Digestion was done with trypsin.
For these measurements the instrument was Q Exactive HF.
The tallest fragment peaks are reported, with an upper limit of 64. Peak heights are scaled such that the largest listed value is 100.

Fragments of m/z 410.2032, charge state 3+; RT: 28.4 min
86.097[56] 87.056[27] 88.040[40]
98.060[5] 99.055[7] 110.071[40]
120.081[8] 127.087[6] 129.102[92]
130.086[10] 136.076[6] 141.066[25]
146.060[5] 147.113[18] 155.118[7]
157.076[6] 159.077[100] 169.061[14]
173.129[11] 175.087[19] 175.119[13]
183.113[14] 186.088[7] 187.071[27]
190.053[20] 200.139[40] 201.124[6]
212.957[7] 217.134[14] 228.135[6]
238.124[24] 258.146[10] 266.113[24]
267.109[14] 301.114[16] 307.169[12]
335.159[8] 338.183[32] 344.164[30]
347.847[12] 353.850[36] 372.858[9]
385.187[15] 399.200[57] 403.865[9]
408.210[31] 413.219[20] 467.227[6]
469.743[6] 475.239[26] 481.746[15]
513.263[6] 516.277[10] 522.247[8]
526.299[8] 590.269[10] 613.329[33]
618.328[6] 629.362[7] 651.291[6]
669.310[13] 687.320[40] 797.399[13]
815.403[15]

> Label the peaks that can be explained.
- 159.077: a2
- 129.102: y1-H2O
- 399.200: y6-H2O^2+
- 86.097: imm L/I
- 200.139: internal NL-CO
- 110.071: imm H
- 88.040: a1
- 613.329: y5
- 338.183: internal SLH
- 408.210: y6^2+
- 87.056: imm N
- 187.071: b2
- 413.219: y3
- 147.113: y1
- 301.114: b3
- 815.403: y6
- 169.061: b2-H2O
- 267.109: internal HE
- 183.113: internal SL-H2O
- 797.399: y6-H2O
- 307.169: y5^2+
- 173.129: internal SL-CO
- 258.146: y2-H2O
- 130.086: y1-NH3
- 526.299: y4
- 186.088: internal AN
- 513.263: y8-NH3^2+
- 467.227: internal SLHE
- 228.135: internal NL
- 201.124: internal SL

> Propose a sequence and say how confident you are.
- DANLW[Oxidation]SLHEK, 0.90